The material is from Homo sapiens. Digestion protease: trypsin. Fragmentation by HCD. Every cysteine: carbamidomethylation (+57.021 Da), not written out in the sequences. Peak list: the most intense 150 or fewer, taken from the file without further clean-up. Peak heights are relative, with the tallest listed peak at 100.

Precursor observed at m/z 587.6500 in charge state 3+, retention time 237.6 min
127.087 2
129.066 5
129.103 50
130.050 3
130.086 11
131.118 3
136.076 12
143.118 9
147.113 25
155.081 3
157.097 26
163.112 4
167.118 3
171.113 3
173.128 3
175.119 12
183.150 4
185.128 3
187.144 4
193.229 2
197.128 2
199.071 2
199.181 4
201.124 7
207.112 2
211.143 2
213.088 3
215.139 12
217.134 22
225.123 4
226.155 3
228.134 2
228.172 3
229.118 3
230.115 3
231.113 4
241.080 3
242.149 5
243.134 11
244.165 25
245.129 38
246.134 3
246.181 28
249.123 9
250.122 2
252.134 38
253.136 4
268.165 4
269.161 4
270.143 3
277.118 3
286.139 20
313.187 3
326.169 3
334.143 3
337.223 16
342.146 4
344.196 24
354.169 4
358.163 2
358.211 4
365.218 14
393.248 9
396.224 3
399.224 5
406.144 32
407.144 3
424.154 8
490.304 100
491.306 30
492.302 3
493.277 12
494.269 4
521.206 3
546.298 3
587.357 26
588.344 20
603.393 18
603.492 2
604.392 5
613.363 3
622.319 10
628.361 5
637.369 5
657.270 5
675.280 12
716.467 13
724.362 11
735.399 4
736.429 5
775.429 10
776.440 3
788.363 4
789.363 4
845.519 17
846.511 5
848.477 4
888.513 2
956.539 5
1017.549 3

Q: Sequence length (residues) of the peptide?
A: 15 residues in total.

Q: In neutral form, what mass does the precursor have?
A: A neutral mass of 1759.928 Da follows from (m/z − 1.00728) × 3.

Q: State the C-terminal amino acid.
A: Lysine, i.e. K.

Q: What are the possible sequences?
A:
#1 EFM(ox)PPGLQELIPFVK | near certain

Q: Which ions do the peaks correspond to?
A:
- 129.10: y1-18
- 130.09: y1-17
- 147.11: y1
- 197.13: y3^2+
- 228.17: y2-18
- 246.18: y2
- 249.12: a2
- 252.13: internal PPG
- 253.14: internal PPG 13C
- 268.17: internal PGL
- 277.12: b2
- 342.15: internal M(ox)PP
- 344.20: internal PFV
- 358.21: internal IPF
- 365.22: internal PPGL
- 393.25: y3
- 396.22: internal PGLQ
- 406.14: b3-18
- 407.14: b3-18 13C
- 424.15: b3
- 490.30: y4
- 491.31: y4 13C
- 493.28: internal PPGLQ
- 521.21: b4
- 603.39: y5
- 604.39: y5 13C
- 622.32: internal PPGLQE
- 657.27: b6-18
- 675.28: b6
- 716.47: y6
- 724.36: b7-64
- 788.36: b7
- 789.36: b7 13C
- 845.52: y7
- 956.54: y8-17

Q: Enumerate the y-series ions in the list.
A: y1, y2, y3, y4, y5, y6 and y7.

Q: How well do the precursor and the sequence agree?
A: The calculated m/z equals 587.6479; accordingly, the error equals +3.6 ppm.

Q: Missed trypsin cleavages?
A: None.

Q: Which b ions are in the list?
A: b2, b3, b4, b6 and b7.